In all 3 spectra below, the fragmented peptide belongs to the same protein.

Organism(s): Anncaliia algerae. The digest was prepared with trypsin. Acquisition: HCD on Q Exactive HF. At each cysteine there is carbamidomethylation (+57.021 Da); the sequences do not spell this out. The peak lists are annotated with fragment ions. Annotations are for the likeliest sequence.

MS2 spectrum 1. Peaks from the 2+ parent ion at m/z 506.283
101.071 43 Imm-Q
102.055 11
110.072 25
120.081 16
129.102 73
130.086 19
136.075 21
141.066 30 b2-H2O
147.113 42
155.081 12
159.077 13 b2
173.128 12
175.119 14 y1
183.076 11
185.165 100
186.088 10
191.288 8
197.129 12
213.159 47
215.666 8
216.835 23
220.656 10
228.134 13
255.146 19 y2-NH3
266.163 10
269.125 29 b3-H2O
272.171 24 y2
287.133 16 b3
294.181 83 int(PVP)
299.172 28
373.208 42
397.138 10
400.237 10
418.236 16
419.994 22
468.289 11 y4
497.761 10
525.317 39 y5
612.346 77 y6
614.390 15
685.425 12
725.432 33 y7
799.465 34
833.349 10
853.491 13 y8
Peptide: GTQISGPVPR
How sure: confident

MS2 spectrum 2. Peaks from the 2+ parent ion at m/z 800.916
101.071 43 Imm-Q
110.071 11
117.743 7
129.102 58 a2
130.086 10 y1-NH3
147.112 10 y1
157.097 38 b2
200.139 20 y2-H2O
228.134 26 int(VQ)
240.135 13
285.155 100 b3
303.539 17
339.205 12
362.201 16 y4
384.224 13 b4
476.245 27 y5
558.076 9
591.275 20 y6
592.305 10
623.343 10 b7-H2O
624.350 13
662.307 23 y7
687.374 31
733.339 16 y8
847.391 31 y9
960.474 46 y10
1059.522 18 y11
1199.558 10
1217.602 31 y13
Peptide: GVQVGTVLNAADNSGAK
How sure: confident

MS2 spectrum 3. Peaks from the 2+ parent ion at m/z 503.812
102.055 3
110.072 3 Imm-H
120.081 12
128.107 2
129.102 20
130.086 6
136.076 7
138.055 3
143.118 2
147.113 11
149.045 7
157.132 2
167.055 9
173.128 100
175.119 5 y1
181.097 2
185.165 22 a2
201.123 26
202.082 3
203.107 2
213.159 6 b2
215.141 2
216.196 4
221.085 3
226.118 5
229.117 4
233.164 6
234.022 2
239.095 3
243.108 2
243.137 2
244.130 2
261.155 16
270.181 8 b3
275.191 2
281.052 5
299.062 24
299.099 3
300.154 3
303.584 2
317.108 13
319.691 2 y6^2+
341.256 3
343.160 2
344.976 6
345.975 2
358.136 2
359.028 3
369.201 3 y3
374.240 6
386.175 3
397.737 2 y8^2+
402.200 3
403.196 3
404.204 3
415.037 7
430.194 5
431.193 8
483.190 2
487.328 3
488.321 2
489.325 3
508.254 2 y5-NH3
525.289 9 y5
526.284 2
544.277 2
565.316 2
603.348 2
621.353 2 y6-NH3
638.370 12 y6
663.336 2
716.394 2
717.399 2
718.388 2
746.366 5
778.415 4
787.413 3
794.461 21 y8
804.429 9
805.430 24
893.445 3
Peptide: VIGVLGVHGR
How sure: confident
Likely co-fragmented peptide: SLSNDLINK, charge 2, m/z 502.27; its peaks: 147.11: y1, 201.12: b2, 261.16: y2, 374.24: y3, 402.20: b4, 487.33: y4, 716.39: y6

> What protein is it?
Large ribosomal subunit protein uL14 (H312_01879, A0A059F171).

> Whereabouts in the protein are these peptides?
GVQVGTVLNAADNSGAK (19-35), VIGVLGVHGR (39-48), GTQISGPVPR (114-123).

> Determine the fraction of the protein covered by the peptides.
37 of 140 amino acid residues (26%).